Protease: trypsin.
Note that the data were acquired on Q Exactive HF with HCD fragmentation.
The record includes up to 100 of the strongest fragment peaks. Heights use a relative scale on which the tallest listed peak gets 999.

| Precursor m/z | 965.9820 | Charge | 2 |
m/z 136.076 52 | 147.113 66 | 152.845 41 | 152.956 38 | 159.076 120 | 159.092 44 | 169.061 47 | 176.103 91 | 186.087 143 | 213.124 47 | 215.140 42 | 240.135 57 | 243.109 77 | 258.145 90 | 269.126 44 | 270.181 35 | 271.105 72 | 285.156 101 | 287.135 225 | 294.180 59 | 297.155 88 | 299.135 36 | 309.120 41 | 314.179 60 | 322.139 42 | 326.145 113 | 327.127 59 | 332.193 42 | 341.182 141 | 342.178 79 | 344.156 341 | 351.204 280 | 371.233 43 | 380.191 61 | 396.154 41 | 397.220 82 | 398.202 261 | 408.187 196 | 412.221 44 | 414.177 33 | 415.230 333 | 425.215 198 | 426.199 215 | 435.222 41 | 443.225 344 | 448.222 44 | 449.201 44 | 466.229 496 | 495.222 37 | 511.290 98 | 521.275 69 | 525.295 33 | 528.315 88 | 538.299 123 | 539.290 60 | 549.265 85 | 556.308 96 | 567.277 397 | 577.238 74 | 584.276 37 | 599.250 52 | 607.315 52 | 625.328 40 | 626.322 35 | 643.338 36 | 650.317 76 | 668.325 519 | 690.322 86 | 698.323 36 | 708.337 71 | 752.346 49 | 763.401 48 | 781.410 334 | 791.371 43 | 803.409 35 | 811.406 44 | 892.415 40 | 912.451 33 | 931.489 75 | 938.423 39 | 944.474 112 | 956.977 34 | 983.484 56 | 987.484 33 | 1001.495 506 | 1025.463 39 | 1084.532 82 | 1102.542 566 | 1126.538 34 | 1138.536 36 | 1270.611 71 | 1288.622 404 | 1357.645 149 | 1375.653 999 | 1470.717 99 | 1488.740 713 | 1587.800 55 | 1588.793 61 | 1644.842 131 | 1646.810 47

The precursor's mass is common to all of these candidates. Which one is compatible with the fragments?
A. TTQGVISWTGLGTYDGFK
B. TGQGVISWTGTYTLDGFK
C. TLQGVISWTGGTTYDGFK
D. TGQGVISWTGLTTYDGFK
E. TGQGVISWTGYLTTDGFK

Candidate E.

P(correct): 0.99
Ion assignments:
147.113	y1 +K
294.180	y2 +F
351.204	y3 +G
466.229	y4 +D
567.277	y5 +T
668.325	y6 +T
781.410	y7 +L
944.474	y8 +Y
1001.495	y9 +G
1102.542	y10 +T
1288.622	y11 +W
1375.653	y12 +S
1488.740	y13 +I
1587.800	y14 +V
159.076	b2 +TG
287.135	b3 +Q
344.156	b4 +G
443.225	b5 +V
556.308	b6 +I
643.338	b7 +S
987.484	b10 +WTG
448.222	y4-H2O
449.201	y4-NH3
549.265	y5-H2O
650.317	y6-H2O
763.401	y7-H2O
983.484	y9-H2O
1084.532	y10-H2O
1270.611	y11-H2O
1357.645	y12-H2O
1470.717	y13-H2O
269.126	b3-H2O
326.145	b4-H2O
327.127	b4-NH3
425.215	b5-H2O
426.199	b5-NH3
538.299	b6-H2O
625.328	b7-H2O
811.406	b8-H2O
912.451	b9-H2O
415.230	a5
528.315	a6
956.977	precursor-H2O 2+
186.087	internal GQ
215.140	internal LT
243.109	internal GQG
270.181	internal GVI
285.156	internal QGV
322.139	internal TGY
342.178	internal GQGV
435.222	internal TGYL
136.076	immonium Y
159.092	immonium W
1588.793	y14 M+1